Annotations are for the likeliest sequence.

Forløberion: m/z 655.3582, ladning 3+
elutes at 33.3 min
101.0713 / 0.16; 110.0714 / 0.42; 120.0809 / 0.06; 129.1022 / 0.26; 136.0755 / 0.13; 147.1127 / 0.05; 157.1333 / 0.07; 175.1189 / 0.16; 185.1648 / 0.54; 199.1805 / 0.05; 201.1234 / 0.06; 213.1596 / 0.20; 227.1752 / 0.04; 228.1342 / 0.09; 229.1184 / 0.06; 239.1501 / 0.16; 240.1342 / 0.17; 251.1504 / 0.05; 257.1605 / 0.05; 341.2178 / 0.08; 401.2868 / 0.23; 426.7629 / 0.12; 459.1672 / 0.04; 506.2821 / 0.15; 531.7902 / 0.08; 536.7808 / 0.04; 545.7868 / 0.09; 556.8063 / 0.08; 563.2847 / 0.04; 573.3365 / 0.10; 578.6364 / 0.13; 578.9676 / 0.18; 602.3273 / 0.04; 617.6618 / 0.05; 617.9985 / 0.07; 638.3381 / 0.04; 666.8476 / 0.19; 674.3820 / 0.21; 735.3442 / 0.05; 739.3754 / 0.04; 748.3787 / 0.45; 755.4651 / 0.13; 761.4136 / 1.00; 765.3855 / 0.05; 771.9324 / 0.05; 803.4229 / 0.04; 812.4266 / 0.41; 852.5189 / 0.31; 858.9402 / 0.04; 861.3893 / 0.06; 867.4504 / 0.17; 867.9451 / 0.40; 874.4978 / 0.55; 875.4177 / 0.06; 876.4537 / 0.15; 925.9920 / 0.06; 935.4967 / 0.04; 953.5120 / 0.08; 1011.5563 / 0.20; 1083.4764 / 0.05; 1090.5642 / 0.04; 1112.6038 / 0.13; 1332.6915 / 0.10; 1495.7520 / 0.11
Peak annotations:
- 761.4136: y7
- 874.4978: y8
- 185.1648: a2
- 748.3787: y13(2+)
- 110.0714: immonium H
- 812.4266: y14(2+)
- 867.9451: y15-17(2+)
- 401.2868: y3
- 674.3820: y6
- 213.1596: b2
- 1011.5563: y9
- 666.8476: y12(2+)
- 867.4504: y15-18(2+)
- 175.1189: y1
- 101.0713: immonium Q
- 506.2821: y9(2+)
- 876.4537: y15(2+)
- 136.0755: immonium Y
- 1112.6038: y10
- 1495.7520: y13
- 573.3365: y5
- 1332.6915: y12
- 545.7868: b9(2+)
- 228.1342: internal-VQ
- 953.5120: b8
- 556.8063: y10(2+)
- 341.2178: b3
- 617.9985: y16(3+) 13C
- 201.1234: internal-LS
- 925.9920: y16(2+)
- 229.1184: internal-DL
- 199.1805: internal-LL-28
- 617.6618: y16(3+)
- 257.1605: internal-QK
- 251.1504: internal-HL
- 739.3754: y13-18(2+)
- 638.3381: y11(2+)
- 536.7808: b9-18(2+)
- 935.4967: b8-18
- 1090.5642: b9
- 602.3273: b10(2+)
- 227.1752: internal-LL
- 803.4229: y14-18(2+)
Proposed sequence: IVQKYGYTHLSTGDLLR
ID confidence: confident
PTMs: none | Molecular formula: C89H142N24O26 | Calculated mass: 1963.0527 Da | Error: +0.0 ppm | Matched intensity: 77% | Bond coverage: 14 of 16 | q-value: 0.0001 | Protein: Adenylate kinase isoenzyme 1 (AK1, P00568) | Residues: 28-44 | Taxon: Homo sapiens | Observed mass: 1963.053 Da | Order taken from the database: G13-D14

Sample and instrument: Sample: Homo sapiens. Sample details: material: right atrium biopsy; clinical group: mitral valve regurgitation; fraction: 5. Proteins were cut into peptides with trypsin. MS instrument: Q Exactive | fragmentation: HCD.